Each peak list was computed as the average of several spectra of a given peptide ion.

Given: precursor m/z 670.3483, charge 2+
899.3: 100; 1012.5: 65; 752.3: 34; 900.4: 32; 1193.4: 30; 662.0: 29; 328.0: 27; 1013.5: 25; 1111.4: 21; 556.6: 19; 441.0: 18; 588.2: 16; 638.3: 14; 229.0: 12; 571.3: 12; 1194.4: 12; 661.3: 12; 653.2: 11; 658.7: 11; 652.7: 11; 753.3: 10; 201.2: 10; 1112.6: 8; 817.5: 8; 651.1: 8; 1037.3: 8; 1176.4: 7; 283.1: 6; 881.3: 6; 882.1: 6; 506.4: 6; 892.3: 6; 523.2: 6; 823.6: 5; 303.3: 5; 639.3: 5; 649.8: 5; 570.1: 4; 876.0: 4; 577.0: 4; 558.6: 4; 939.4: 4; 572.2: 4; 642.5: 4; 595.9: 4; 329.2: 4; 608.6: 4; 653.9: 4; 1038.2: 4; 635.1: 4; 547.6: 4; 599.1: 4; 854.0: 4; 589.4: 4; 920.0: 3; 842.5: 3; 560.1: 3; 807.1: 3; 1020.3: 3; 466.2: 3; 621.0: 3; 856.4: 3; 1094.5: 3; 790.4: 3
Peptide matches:
1. DIVIFNDGYGVK (99%)
PTMs: none; Molecular formula: C62H94N14O19; Intensity explained: 73%; Cleavages seen: 9 of 11; Organism: Escherichia coli; Order taken from the database: D1-I2, G10-V11
What each peak is: 466.2 [y4]; 523.2 [y5]; 638.3 [y6]; 752.3 [y7]; 899.3 [y8]; 1012.5 [y9]; 1111.4 [y10]; 556.6 [y10 2+]; 229.0 [b2]; 328.0 [b3]; 441.0 [b4]; 588.2 [b5]; 817.5 [b7]; 1037.3 [b9]; 1193.4 [b11]; 881.3 [y8-H2O]; 570.1 [b5-H2O]; 856.4 [b8-H2O]; 1020.3 [b9-NH3]; 1176.4 [b11-NH3]; 201.2 [a2]; 560.1 [a5]; 661.3 [precursor-H2O 2+]; 639.3 [y6 isotope]; 753.3 [y7 isotope]; 900.4 [y8 isotope]; 1013.5 [y9 isotope]; 1038.2 [b9 isotope]; 1112.6 [y10 isotope]; 1194.4 [b11 isotope]

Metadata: The specimen is from Escherichia coli. Fragmented using CID. Fragments were measured at unit resolution, so match them within 0.5 m/z.